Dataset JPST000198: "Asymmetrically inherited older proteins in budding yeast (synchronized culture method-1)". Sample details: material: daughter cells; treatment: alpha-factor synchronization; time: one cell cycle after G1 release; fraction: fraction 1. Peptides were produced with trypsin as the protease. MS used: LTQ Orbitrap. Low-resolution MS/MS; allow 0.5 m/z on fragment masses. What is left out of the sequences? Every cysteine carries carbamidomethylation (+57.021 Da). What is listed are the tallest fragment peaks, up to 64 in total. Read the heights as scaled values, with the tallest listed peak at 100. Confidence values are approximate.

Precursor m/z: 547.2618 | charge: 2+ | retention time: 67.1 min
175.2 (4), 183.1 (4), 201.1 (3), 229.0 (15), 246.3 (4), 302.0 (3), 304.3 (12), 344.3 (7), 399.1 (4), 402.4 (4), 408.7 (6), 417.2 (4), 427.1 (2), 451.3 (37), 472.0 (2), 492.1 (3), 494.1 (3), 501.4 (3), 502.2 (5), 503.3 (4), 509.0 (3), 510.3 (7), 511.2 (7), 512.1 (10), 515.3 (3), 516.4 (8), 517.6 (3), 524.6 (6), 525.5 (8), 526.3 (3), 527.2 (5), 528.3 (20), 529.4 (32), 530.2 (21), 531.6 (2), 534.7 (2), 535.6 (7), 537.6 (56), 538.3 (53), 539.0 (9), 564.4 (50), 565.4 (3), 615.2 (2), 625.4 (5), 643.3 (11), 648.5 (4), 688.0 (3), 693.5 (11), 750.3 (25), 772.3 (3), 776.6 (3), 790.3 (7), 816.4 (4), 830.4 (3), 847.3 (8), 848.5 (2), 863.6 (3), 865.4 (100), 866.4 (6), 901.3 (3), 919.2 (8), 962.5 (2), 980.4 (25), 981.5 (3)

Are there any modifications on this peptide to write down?
None.

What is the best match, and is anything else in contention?
IDDGELFER
Assignment confidence: 99%

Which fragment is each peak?
- 175.2: y1
- 201.1: a2
- 229.0: b2
- 304.3: y2
- 344.3: b3
- 451.3: y3
- 512.1: b5-H2O
- 538.3: precursor-H2O++
- 564.4: y4
- 565.4: y4 13C
- 625.4: b6-H2O
- 643.3: b6
- 693.5: y5
- 750.3: y6
- 772.3: b7-H2O
- 790.3: b7
- 847.3: y7-H2O
- 865.4: y7
- 866.4: y7 13C
- 901.3: b8-H2O
- 980.4: y8
- 981.5: y8 13C

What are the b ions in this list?
b2, b3, b6 and b7.

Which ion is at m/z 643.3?
At m/z 643.3: b6, corresponding to the first 6 residues (IDDGEL), charge 1+.